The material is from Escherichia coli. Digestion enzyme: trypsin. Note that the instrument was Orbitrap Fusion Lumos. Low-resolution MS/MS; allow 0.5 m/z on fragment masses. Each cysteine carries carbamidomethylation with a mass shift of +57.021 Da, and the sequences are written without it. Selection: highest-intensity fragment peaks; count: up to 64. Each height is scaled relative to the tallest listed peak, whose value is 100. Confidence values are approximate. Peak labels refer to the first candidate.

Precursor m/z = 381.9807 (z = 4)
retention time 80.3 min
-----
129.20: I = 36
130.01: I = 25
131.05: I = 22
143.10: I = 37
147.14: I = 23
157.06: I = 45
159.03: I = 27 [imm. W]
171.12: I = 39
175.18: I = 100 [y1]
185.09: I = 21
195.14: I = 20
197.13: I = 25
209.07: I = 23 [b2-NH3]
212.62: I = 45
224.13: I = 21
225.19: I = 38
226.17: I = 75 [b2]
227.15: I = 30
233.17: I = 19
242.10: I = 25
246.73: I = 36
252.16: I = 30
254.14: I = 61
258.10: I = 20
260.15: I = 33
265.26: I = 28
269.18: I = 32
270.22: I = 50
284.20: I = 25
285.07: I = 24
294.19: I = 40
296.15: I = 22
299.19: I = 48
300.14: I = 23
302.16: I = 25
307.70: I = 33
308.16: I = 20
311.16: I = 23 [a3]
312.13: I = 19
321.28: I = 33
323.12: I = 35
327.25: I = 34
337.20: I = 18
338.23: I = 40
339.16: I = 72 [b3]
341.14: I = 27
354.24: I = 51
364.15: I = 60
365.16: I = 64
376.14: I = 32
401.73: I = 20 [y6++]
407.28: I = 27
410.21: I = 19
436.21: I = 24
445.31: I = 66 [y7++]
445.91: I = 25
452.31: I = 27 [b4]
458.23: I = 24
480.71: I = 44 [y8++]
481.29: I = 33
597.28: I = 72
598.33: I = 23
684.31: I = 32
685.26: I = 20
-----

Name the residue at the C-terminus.
Arginine (R).

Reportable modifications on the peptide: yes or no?
No, there is none to report.

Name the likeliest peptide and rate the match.
PKLILASTSPWRR (99%)

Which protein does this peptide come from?
7-methyl-GTP pyrophosphatase (yceF, P58626), residues 2 to 14.

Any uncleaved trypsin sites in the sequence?
missed=2; after K2 and R12.